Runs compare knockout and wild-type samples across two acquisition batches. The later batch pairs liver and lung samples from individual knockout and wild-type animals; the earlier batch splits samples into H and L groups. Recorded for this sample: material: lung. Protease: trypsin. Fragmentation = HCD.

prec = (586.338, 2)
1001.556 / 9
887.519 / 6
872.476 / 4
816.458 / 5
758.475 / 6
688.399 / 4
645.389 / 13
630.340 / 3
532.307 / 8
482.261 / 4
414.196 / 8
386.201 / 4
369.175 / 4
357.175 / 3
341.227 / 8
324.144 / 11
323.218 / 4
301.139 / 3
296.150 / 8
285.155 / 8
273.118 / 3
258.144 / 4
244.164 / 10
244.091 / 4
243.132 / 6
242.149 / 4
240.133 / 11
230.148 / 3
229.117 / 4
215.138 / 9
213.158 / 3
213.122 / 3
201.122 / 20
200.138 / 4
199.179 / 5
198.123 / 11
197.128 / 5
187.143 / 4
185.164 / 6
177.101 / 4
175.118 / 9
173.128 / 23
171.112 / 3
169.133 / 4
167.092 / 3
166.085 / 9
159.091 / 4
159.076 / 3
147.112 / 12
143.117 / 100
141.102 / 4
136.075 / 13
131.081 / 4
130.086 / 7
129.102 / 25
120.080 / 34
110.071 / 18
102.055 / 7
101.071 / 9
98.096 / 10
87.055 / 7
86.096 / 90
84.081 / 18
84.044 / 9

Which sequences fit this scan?
1) (cam)-INEILSNALK	0.90

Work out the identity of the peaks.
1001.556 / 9 y9
887.519 / 6 y8
872.476 / 4 ?
816.458 / 5 ?
758.475 / 6 y7
688.399 / 4 ?
645.389 / 13 y6
630.340 / 3 ?
532.307 / 8 y5
482.261 / 4 ?
414.196 / 8 b3
386.201 / 4 a3
369.175 / 4 ?
357.175 / 3 NEI internal
341.227 / 8 ?
324.144 / 11 ?
323.218 / 4 ?
301.139 / 3 ?
296.150 / 8 ?
285.155 / 8 b2
273.118 / 3 SNA internal
258.144 / 4 y5-17^2+
244.164 / 10 ?
244.091 / 4 NE internal
243.132 / 6 EI internal
242.149 / 4 ?
240.133 / 11 ?
230.148 / 3 ?
229.117 / 4 ?
215.138 / 9 EI-28 internal
213.158 / 3 ?
213.122 / 3 ?
201.122 / 20 LS internal
200.138 / 4 ?
199.179 / 5 ?
198.123 / 11 ?
197.128 / 5 ?
187.143 / 4 ?
185.164 / 6 ?
177.101 / 4 ?
175.118 / 9 ?
173.128 / 23 LS-28 internal
171.112 / 3 b1
169.133 / 4 ?
167.092 / 3 ?
166.085 / 9 ?
159.091 / 4 ?
159.076 / 3 ?
147.112 / 12 y1
143.117 / 100 a1
141.102 / 4 ?
136.075 / 13 ?
131.081 / 4 ?
130.086 / 7 y1-17
129.102 / 25 y1-18
120.080 / 34 ?
110.071 / 18 ?
102.055 / 7 immonium E
101.071 / 9 ?
98.096 / 10 ?
87.055 / 7 immonium N
86.096 / 90 immonium L/I
84.081 / 18 immonium K-17
84.044 / 9 immonium E-18